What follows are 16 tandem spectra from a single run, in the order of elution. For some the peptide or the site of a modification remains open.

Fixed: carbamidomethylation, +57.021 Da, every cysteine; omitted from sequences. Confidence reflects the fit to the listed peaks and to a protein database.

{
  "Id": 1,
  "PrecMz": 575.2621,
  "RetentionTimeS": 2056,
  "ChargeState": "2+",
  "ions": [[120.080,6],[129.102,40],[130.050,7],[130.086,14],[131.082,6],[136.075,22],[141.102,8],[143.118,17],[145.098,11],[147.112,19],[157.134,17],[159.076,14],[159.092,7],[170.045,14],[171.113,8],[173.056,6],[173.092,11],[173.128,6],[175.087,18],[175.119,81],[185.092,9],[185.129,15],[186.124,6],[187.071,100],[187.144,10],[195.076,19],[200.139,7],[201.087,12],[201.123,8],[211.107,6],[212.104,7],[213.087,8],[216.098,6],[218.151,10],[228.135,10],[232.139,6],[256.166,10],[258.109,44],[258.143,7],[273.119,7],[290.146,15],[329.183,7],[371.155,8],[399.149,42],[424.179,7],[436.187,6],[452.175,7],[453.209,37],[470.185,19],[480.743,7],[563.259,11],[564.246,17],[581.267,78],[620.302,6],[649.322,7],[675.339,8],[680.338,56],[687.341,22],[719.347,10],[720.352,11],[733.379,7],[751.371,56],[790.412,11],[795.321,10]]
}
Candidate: [Gln->pyro-Glu]-QTGEAVQYDR (confident)
Fragment ions: 131.082 [int TG-CO]; 136.075 [imm(Y)]; 143.118 [int AV-CO]; 159.076 [int TG]; 171.113 [int AV]; 173.092 [int EA-CO]; 175.119 [y1]; 185.092 [a2]; 187.071 [int GE]; 195.076 [b2-H2O]; 200.139 [int VQ-CO]; 201.087 [int EA]; 213.087 [b2]; 228.135 [int VQ]; 258.109 [int GEA]; 273.119 [y2-NH3]; 290.146 [y2]; 371.155 [a4]; 399.149 [b4]; 436.187 [y3-NH3]; 452.175 [b5-H2O]; 453.209 [y3]; 470.185 [b5]; 563.259 [y4-H2O]; 564.246 [y4-NH3]; 581.267 [y4]; 680.338 [y5]; 751.371 [y6]

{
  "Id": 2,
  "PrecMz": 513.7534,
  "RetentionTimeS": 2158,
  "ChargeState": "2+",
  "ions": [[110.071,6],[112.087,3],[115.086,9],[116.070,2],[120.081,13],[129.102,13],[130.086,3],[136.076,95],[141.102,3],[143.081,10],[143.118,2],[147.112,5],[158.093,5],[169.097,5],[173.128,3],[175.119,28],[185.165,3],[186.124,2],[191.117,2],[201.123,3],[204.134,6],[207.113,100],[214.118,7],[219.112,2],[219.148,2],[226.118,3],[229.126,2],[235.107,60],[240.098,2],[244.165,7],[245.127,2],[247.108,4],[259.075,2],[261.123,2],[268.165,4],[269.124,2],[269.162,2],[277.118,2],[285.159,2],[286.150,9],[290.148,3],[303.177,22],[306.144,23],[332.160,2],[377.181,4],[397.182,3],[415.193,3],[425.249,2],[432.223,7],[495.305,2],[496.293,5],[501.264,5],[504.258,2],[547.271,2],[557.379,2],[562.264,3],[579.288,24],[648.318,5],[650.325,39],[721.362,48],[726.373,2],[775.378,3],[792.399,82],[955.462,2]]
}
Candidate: AYAAAFEQR (confident)
Fragment ions: 112.087 [imm(R-NH3)]; 115.086 [int AA-CO]; 120.081 [imm(F)]; 136.076 [imm(Y)]; 143.081 [int AA]; 158.093 [y1-NH3]; 175.119 [y1]; 191.117 [int AF-CO]; 207.113 [a2]; 214.118 [int AAA]; 219.112 [int AF]; 235.107 [b2]; 277.118 [int FE]; 286.150 [y2-NH3]; 290.148 [y4^2+]; 303.177 [y2]; 306.144 [b3]; 377.181 [b4]; 415.193 [y3-NH3]; 432.223 [y3]; 562.264 [y4-NH3]; 579.288 [y4]; 650.325 [y5]; 721.362 [y6]; 775.378 [y7-NH3]; 792.399 [y7]; 955.462 [y8]

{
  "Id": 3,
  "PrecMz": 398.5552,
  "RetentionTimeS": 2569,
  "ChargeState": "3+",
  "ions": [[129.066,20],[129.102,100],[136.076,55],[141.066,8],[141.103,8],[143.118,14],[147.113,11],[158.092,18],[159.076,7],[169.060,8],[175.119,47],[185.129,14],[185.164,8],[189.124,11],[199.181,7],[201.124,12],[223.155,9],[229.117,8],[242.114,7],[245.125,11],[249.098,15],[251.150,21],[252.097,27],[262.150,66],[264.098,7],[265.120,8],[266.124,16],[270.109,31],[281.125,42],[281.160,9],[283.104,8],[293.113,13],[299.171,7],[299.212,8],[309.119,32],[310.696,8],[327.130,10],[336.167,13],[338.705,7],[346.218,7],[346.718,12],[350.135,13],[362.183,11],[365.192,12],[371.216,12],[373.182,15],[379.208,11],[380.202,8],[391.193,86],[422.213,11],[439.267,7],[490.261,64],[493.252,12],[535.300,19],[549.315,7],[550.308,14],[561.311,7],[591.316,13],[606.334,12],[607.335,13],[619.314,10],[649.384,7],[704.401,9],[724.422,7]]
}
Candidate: LKYEGLVESR (confident)
Fragment ions: 136.076 [imm(Y)]; 158.092 [y1-NH3]; 175.119 [y1]; 245.125 [y2-NH3]; 262.150 [y2]; 350.135 [int YEG]; 373.182 [y3-H2O]; 391.193 [y3]; 490.261 [y4]; 591.316 [b5]; 704.401 [b6]

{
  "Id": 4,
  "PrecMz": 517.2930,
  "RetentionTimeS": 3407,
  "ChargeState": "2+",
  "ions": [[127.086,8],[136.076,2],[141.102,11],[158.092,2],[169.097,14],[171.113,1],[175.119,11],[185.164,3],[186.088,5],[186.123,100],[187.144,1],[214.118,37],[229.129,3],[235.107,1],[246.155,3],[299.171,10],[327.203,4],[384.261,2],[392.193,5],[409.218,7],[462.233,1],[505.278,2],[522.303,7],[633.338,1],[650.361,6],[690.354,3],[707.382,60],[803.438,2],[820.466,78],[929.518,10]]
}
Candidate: NVIGQIYAR (confident)
Fragment ions: 136.076 [imm(Y)]; 158.092 [y1-NH3]; 171.113 [int IG]; 175.119 [y1]; 186.088 [int GQ]; 186.123 [a2]; 214.118 [b2]; 229.129 [y2-NH3]; 235.107 [int YA]; 246.155 [y2]; 299.171 [int IGQ]; 327.203 [b3]; 392.193 [y3-NH3]; 409.218 [y3]; 462.233 [int GQIY]; 505.278 [y4-NH3]; 522.303 [y4]; 633.338 [y5-NH3]; 650.361 [y5]; 690.354 [y6-NH3]; 707.382 [y6]; 803.438 [y7-NH3]; 820.466 [y7]

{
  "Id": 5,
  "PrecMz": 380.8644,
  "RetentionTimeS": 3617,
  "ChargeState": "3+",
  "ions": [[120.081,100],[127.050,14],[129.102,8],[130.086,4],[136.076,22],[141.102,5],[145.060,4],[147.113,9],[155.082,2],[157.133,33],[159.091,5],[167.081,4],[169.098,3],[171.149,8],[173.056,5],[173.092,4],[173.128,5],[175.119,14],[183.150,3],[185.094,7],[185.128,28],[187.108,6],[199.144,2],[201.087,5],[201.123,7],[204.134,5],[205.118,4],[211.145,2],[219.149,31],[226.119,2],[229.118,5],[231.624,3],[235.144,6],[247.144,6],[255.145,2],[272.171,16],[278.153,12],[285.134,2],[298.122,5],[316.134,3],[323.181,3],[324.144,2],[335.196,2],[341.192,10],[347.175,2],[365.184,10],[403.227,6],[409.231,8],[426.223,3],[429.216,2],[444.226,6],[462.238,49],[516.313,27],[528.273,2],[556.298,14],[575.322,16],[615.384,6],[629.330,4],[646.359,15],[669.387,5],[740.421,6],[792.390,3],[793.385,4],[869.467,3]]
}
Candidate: GDVEALFHPR (confident)
Fragment ions: 120.081 [imm(F)]; 145.060 [a2]; 173.056 [b2]; 175.119 [y1]; 205.118 [y3^2+]; 255.145 [y2-NH3]; 272.171 [y2]; 335.196 [y5^2+]; 409.231 [y3]; 426.223 [y7-H2O^2+]; 556.298 [y4]; 669.387 [y5]; 740.421 [y6]; 869.467 [y7]
Another precursor seems to contribute: LALPSMK (2+), giving 147.113 [y1]; 185.128 [b2]; 278.153 [y2]; 365.184 [y3]; 462.238 [y4]; 575.322 [y5]; 646.359 [y6]

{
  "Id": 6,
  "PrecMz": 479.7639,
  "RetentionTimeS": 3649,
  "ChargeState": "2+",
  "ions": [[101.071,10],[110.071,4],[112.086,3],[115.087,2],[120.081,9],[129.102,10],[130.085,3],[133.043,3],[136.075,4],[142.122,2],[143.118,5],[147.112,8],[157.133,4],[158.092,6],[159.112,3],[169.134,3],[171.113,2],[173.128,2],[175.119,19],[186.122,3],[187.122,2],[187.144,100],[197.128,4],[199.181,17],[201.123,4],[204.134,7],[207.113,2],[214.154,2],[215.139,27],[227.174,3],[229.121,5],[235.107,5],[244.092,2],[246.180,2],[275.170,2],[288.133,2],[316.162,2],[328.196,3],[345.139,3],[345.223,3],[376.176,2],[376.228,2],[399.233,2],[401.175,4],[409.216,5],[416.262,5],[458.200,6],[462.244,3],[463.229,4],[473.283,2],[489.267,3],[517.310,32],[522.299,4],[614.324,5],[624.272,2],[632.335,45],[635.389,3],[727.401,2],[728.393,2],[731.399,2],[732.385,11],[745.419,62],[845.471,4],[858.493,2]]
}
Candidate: QLDLLGDGK (fairly confident)
Fragment ions: 101.071 [a1]; 129.102 [y1-H2O]; 130.085 [y1-NH3]; 147.112 [y1]; 186.122 [y2-H2O]; 204.134 [y2]; 214.154 [a2]; 376.176 [y4]; 489.267 [y5]

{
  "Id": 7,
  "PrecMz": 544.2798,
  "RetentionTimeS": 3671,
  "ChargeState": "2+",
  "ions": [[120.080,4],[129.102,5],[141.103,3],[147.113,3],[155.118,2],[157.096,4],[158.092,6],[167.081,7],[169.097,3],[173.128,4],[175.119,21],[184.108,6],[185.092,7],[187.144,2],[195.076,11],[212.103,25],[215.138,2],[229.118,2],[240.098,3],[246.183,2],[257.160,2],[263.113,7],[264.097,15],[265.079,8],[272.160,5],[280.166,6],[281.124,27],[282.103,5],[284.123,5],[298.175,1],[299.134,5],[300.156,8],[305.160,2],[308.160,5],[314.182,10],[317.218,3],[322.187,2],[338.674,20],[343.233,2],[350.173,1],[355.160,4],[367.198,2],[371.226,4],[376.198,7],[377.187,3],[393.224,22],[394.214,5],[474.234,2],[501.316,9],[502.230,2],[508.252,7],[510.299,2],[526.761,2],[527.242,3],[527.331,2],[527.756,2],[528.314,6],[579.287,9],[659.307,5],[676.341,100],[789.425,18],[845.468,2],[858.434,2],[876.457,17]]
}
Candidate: NPSLPADAFR (confident)
Fragment ions: 120.080 [imm(F)]; 141.103 [int PA-CO]; 157.096 [int PS-CO]; 158.092 [y1-NH3]; 167.081 [int PS-H2O]; 169.097 [int PA]; 175.119 [y1]; 184.108 [a2]; 185.092 [int PS]; 195.076 [b2-NH3]; 212.103 [b2]; 280.166 [int PSL-H2O]; 281.124 [b3-H2O]; 284.123 [int PAD]; 298.175 [int PSL]; 299.134 [b3]; 305.160 [y2-NH3]; 322.187 [y2]; 338.674 [y6^2+]; 355.160 [int PADA]; 376.198 [y3-NH3]; 393.224 [y3]; 502.230 [int PADAF]; 508.252 [y4]; 579.287 [y5]; 659.307 [y6-NH3]; 676.341 [y6]; 789.425 [y7]; 876.457 [y8]

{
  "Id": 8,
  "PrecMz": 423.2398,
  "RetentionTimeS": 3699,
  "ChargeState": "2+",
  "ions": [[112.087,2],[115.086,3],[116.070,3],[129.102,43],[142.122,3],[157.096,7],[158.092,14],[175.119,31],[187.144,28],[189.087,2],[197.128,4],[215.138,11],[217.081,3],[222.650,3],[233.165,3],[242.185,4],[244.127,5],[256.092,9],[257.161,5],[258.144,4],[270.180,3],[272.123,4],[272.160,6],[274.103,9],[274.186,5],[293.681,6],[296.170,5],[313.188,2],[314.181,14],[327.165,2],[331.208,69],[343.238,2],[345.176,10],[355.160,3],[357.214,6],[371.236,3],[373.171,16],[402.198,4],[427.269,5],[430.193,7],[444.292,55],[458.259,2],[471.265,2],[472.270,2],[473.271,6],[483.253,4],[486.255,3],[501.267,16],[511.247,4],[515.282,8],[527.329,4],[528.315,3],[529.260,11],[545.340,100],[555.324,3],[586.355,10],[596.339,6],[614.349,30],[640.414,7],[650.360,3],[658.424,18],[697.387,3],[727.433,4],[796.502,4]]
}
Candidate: VNSDLIGK (leaning)
Fragment ions: 129.102 [y1-H2O]; 430.193 [int NSDL]; 501.267 [a5]; 511.247 [b5-H2O]; 527.329 [y5-H2O]; 529.260 [b5]; 545.340 [y5]; 614.349 [y6-H2O]

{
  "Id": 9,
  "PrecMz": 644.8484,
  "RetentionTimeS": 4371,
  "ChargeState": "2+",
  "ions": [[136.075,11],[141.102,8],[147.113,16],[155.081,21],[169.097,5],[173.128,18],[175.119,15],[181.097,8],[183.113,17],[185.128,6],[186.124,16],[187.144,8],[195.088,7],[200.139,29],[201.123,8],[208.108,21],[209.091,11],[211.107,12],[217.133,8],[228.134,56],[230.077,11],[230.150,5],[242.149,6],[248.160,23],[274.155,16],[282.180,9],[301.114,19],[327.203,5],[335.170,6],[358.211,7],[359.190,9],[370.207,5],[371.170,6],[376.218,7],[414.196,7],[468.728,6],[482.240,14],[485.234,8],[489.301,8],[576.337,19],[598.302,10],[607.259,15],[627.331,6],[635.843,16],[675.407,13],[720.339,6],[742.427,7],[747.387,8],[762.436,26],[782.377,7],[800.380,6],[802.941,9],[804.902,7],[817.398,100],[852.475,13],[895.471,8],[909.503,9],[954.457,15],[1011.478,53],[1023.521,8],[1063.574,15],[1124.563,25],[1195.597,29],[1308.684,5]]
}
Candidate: QPGPFSVSLQTK (confident)
Fragment ions: 147.113 [y1]; 208.108 [b2-H2O]; 209.091 [b2-NH3]; 230.150 [y2-H2O]; 248.160 [y2]; 358.211 [y3-H2O]; 359.190 [y3-NH3]; 376.218 [y3]; 489.301 [y4]; 576.337 [y5]; 635.843 [parent-H2O^2+]; 675.407 [y6]; 762.436 [y7]; 782.377 [b8-H2O]; 800.380 [b8]; 895.471 [b9-H2O]; 909.503 [y8]; 1023.521 [b10-H2O]; 1063.574 [y10]; 1124.563 [b11-H2O]

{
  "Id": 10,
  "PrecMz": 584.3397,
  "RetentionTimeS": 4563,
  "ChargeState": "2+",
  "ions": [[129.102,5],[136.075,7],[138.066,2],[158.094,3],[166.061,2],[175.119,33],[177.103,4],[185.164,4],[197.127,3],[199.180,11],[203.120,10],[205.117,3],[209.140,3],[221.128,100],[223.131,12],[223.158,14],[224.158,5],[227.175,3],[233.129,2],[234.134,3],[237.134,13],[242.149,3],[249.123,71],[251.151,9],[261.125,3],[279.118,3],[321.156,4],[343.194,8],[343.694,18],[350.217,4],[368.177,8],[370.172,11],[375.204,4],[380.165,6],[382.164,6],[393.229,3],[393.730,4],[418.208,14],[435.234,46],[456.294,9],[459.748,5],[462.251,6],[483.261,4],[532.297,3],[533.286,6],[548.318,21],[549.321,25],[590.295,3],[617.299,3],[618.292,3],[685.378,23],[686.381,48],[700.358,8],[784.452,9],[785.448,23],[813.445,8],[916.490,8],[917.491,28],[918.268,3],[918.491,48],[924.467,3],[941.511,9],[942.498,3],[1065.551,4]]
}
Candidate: IIQIDEPALR (fairly confident)
Fragment ions: 158.094 [y1-NH3]; 175.119 [y1]; 199.180 [a2]; 227.175 [b2]; 456.294 [y4]; 462.251 [y8-H2O^2+]; 700.358 [y6]; 813.445 [y7]; 924.467 [y8-NH3]; 941.511 [y8]

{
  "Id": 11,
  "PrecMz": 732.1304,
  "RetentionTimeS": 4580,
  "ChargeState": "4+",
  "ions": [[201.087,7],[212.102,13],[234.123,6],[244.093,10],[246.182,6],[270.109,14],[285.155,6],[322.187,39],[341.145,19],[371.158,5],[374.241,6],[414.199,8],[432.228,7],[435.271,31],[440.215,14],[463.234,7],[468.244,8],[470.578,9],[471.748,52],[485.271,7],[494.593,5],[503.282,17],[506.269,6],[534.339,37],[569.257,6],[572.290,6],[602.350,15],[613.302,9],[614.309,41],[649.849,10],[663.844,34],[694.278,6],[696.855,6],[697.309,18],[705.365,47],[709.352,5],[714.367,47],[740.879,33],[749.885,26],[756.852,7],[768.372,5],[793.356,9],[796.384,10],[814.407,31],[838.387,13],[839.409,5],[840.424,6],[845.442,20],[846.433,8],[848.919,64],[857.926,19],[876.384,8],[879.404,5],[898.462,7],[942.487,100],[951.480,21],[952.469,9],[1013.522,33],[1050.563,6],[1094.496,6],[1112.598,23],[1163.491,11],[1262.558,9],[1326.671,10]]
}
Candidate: LAHIVPNHETDVTAESVVAPNEVEQVK (confident)
Fragment ions: 201.087 [int AE]; 212.102 [int PN]; 244.093 [int NE]; 246.182 [y2]; 322.187 [b3]; 341.145 [int PNE]; 374.241 [y3]; 435.271 [b4]; 440.215 [int PNEV]; 463.234 [y8-NH3^2+]; 471.748 [y8^2+]; 485.271 [y4-H2O]; 503.282 [y4]; 506.269 [b9^2+]; 534.339 [b5]; 569.257 [int PNEVE]; 572.290 [b16^3+]; 602.350 [y5]; 614.309 [b11^2+]; 649.849 [y12^2+]; 663.844 [b12^2+]; 694.278 [int PNHETD]; 705.365 [b13-H2O^2+]; 714.367 [b13^2+]; 740.879 [b14-H2O^2+]; 749.885 [b14^2+]; 814.407 [b15^2+]; 845.442 [y7]; 848.919 [b16-H2O^2+]; 857.926 [b16^2+]; 942.487 [y8]; 1013.522 [y9]; 1326.671 [b12]

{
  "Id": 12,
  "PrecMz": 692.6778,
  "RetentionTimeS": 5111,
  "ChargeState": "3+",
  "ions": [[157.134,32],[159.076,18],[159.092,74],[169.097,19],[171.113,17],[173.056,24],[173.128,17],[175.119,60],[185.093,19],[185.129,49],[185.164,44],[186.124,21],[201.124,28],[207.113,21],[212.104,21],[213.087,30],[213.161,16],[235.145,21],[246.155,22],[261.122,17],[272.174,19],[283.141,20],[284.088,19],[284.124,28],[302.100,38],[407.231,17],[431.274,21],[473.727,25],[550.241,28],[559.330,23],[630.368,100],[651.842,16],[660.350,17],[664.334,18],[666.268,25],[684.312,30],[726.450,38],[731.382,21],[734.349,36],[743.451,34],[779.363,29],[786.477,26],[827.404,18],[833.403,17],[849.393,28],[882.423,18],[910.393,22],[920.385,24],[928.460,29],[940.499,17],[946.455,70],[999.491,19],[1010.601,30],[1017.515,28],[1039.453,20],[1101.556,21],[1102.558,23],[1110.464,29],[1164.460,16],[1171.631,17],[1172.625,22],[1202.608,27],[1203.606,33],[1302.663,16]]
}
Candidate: STVLHSYASALPDALGCSAR (fairly confident)
Fragment ions: 175.119 [y1]; 246.155 [y2]; 473.727 [b9^2+]; 550.241 [y5]; 734.349 [y7]; 849.393 [y8]; 928.460 [b9-H2O]; 946.455 [b9]; 999.491 [b10-H2O]; 1017.515 [b10]

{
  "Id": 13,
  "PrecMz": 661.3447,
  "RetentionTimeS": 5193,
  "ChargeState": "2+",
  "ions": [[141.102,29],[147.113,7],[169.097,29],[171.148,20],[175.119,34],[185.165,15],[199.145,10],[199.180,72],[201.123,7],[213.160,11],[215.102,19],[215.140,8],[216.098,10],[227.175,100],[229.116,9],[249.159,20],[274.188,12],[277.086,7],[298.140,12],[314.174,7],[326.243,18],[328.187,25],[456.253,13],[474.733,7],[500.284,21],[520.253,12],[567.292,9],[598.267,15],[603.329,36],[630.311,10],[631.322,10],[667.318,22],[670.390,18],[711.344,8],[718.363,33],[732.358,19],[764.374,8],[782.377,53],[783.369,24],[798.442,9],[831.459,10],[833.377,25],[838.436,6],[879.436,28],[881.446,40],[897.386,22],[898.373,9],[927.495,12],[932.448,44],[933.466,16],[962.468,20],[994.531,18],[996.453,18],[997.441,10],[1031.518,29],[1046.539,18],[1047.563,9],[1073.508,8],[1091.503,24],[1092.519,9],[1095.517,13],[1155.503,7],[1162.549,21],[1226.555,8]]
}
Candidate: ILVVDDFPTM[Oxidation]R (confident)
Fragment ions: 175.119 [y1]; 199.180 [a2]; 227.175 [b2]; 326.243 [b3]; 456.253 [y4-CH4SO]; 520.253 [y4]; 667.318 [y5]; 833.377 [y7-CH4SO]; 897.386 [y7]; 932.448 [y8-CH4SO]; 996.453 [y8]; 1031.518 [y9-CH4SO]; 1095.517 [y9]
Another precursor seems to contribute: M[Oxidation]PAAPNIATTAEQGLPEVR (3+), giving 274.188 [y2]; 500.284 [y4]; 598.267 [b6]; 670.390 [y6]; 711.344 [b7]; 798.442 [y7]

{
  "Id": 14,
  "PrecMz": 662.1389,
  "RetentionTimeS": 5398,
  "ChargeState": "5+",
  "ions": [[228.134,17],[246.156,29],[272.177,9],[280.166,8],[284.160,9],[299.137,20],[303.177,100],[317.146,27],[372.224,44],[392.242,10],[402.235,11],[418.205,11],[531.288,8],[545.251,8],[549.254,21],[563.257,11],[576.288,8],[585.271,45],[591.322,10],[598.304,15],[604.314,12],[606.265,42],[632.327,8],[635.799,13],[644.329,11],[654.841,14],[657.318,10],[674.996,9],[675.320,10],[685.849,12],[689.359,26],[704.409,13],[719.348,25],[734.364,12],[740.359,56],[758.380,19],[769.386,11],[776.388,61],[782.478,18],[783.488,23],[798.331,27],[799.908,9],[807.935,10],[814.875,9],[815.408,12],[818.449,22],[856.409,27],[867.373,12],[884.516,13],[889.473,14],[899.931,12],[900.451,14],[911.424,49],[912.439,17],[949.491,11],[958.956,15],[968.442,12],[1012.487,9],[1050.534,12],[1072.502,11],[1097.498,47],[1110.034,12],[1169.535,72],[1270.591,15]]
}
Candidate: TIHHALDHGVNLLDTADIYGPHTNEQLVGR (tentative)
Fragment ions: 598.304 [b11^2+]; 604.314 [y11^2+]; 654.841 [b12^2+]; 685.849 [y12^2+]; 799.908 [y14^2+]; 912.439 [b17^2+]; 1050.534 [b19^2+]
Another precursor seems to contribute: TTNLPVSHGIINMTPTDHLGMDQR (4+), giving 303.177 [y2]; 317.146 [b3]; 418.205 [y3]; 606.265 [y5]; 719.348 [y6]; 856.409 [y7]; 1169.535 [y10]; 1270.591 [y11]

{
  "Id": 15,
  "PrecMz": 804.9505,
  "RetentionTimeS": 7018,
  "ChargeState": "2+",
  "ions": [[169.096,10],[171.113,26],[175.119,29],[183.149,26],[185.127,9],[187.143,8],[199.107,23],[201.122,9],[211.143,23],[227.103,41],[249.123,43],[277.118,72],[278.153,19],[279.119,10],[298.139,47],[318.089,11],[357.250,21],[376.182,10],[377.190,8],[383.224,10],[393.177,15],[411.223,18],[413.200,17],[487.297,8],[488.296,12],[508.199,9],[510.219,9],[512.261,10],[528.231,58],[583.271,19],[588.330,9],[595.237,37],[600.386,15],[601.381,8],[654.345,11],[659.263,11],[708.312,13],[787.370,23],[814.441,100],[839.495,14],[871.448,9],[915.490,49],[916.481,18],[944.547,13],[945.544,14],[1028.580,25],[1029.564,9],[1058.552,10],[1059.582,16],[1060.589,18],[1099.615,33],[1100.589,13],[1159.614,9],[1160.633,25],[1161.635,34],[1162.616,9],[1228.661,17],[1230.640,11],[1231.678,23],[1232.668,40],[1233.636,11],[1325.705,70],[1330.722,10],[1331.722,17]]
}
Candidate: GLIPEALTPELTAGAR (confident)
Fragment ions: 171.113 [b2]; 175.119 [y1]; 298.139 [int PEA]; 411.223 [int IPEA]; 654.345 [y13-H2O^2+]; 814.441 [y8]; 915.490 [y9]; 1028.580 [y10]; 1099.615 [y11]; 1228.661 [y12]; 1325.705 [y13]

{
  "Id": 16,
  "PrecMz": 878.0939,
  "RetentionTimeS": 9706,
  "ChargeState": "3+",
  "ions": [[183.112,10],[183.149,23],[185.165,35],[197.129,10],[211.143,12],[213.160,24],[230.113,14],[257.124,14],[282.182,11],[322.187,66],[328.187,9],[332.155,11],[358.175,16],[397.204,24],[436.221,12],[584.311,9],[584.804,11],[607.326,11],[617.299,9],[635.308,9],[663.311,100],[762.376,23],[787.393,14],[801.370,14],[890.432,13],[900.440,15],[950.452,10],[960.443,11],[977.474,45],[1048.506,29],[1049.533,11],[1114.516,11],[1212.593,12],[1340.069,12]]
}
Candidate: GFYGPIPLADYLNYASQVPEDFR (fairly confident)
Fragment ions: 183.149 [int PI-CO]; 197.129 [int VP]; 211.143 [int PI]; 282.182 [int PLA]; 322.187 [y2]; 332.155 [y5^2+]; 397.204 [int PLAD]; 607.326 [a6]; 617.299 [b6-H2O]; 635.308 [b6]; 663.311 [y5]; 762.376 [y6]; 801.370 [y13^2+]; 890.432 [y7]; 960.443 [y8-NH3]; 977.474 [y8]; 1048.506 [y9]

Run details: Organism of origin: Cupriavidus metallidurans CH34. Ultrasonication, ultracentrifugation into soluble and membrane fractions, SP3 digestion with trypsin/Lys-C, C18 cleanup; 180 min nanoLC gradient, Orbitrap Exploris 480 with FAIMS, label-free. Recorded for this sample: medium: Tris-buffered mineral salt medium with sodium gluconate. Proteolysis was carried out with trypsin. The spectra come from Orbitrap Exploris 480, and fragmentation was by HCD.